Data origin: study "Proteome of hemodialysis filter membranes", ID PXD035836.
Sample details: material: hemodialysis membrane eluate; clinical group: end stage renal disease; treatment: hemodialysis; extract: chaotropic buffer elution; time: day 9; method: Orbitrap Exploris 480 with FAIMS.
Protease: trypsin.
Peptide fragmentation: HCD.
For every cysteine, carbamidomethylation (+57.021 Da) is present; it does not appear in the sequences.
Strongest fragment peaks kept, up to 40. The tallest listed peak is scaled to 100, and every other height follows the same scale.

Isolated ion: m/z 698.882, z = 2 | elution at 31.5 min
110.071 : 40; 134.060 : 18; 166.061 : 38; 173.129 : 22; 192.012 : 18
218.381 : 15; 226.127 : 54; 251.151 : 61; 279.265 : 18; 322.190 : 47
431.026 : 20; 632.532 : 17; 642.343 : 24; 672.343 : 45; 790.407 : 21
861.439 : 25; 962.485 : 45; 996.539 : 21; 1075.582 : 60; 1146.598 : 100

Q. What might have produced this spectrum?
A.
  IHALTAQGTSELR (99%)

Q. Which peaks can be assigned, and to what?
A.
- imm(H), 110.071
- b2, 251.151
- b3, 322.190
- y12^2+, 642.343
- y7, 790.407
- y8, 861.439
- y9, 962.485
- y10, 1075.582
- y11, 1146.598

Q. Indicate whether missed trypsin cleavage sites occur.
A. Zero missed sites.

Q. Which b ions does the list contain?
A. b2 and b3.

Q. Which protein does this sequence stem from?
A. Ficolin-2 (FCN2, Q15485), residues 180 to 192.